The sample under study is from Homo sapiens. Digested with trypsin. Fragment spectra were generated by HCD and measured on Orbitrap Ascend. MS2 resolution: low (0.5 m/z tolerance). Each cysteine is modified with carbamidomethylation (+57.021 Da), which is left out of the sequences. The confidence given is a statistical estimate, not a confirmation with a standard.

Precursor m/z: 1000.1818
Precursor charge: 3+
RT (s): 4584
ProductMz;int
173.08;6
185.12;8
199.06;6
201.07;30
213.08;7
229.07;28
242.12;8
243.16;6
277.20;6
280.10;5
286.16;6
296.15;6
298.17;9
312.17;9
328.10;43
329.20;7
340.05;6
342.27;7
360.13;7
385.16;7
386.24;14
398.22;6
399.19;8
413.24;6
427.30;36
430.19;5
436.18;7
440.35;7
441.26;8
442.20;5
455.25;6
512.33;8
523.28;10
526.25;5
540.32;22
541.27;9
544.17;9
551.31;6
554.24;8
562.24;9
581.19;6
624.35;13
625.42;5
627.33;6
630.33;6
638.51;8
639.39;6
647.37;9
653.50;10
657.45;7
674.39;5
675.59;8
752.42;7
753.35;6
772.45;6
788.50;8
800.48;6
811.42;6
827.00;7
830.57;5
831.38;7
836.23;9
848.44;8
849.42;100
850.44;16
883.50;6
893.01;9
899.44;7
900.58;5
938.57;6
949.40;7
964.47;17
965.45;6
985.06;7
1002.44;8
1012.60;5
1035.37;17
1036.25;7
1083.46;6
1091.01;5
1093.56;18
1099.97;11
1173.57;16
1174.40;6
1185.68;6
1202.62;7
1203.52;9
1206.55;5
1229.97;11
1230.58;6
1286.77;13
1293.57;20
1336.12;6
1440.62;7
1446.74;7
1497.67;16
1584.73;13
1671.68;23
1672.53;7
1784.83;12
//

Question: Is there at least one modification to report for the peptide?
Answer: Yes, namely a heavy SILAC label on R27.

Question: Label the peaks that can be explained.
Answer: 185.12 -> y1, 201.07 -> a2, 229.07 -> b2, 328.10 -> b3, 386.24 -> y3, 399.19 -> a4, 427.30 -> b4, 512.33 -> a5, 523.28 -> y4, 540.32 -> b5, 541.27 -> b5 iso1, 624.35 -> y5, 647.37 -> y11++, 653.50 -> b6, 752.42 -> y6, 772.45 -> a7, 800.48 -> b7, 831.38 -> y7-H2O, 836.23 -> y15++, 849.42 -> y7, 850.44 -> y7 iso1, 893.01 -> y16++, 949.40 -> y17++, 964.47 -> y8, 965.45 -> y8 iso1, 985.06 -> y18++, 1012.60 -> b9-H2O, 1035.37 -> y19++, 1093.56 -> y9, 1099.97 -> y20++, 1173.57 -> y21++, 1206.55 -> y10, 1229.97 -> y22++ or b23-H2O++, 1286.77 -> y23++, 1293.57 -> y11, 1336.12 -> y24++, 1440.62 -> y12, 1497.67 -> y13, 1584.73 -> y14, 1671.68 -> y15, 1672.53 -> y15 iso1, 1784.83 -> y16

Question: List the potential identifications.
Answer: {"DLVVLLFETALLSSGFSLEDPQTHSNR(+10.01)": 0.99}

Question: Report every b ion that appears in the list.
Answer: b2, b3, b4, b5, b6 and b7.